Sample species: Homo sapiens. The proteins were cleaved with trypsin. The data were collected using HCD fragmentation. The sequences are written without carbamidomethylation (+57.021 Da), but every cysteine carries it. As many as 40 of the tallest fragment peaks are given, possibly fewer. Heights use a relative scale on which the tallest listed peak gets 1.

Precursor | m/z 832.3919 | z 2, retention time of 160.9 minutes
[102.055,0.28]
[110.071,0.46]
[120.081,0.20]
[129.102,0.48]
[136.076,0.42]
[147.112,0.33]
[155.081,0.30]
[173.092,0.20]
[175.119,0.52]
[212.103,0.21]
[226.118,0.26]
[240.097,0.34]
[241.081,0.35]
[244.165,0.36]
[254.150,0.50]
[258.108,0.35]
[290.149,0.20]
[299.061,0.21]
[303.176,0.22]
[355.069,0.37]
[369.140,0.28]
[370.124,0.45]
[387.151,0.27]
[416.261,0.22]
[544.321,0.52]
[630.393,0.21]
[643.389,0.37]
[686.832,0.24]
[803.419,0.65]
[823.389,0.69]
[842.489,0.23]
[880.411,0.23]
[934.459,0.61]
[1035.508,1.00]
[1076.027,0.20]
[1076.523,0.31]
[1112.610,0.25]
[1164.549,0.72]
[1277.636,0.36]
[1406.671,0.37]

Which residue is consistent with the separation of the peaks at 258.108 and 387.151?
Subtraction gives 129.043, which matches the residue mass of glutamate (E) (129.043).

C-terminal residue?
Residue: arginine (R).

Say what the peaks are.
175.119,y1
303.176,y2
416.261,y3
544.321,y4
643.389,y5
803.419,y6
934.459,y7
1035.508,y8
1164.549,y9
1277.636,y10
1406.671,y11
258.108,b2
387.151,b3
240.097,b2-H2O
241.081,b2-NH3
369.140,b3-H2O
370.124,b3-NH3
823.389,precursor-H2O^2
102.055,immonium E

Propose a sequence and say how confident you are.
* QEELETMCVQLQR (99%)

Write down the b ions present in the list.
b2 and b3.

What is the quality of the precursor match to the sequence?
Against the calculated m/z of 832.3925, the error is -0.8 ppm.

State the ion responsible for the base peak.
The peak at m/z 1035.508 is y8: the last 8 residues (TMCVQLQR), charge 1+.